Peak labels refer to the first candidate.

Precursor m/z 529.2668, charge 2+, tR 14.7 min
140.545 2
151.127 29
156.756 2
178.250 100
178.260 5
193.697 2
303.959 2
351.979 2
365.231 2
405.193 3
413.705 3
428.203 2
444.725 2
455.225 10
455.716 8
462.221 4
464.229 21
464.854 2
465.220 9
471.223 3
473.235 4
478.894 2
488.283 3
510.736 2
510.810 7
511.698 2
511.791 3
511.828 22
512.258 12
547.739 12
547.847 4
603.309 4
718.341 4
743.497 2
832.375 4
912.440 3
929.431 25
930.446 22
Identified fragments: {"488.28": "y4+", "603.31": "y5+ +D", "718.34": "y6+ +D", "832.38": "y7+ +N", "929.43": "y8+ +P", "465.22": "y8++", "455.23": "b4+", "428.20": "b7++ +DRE"}
Call: KPNDDREAL - 99%
Modified residues: none
Molecular formula: C43H72N14O17
Calculated monoisotopic mass: 1056.5200 Da
Precursor mass error: -0.9 ppm
Cleavages seen: 6 of 8
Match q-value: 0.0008
Taxon: Homo sapiens
Residues whose order the peaks leave open: R6-E7, A8-L9

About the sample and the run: Species of origin: Homo sapiens. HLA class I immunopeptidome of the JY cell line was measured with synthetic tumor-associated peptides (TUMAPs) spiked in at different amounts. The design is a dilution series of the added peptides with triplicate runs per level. Sample conditions: strain: JY cell line. The peptides under study were measured in the absence of a protease digestion step. The method of fragmentation was CID.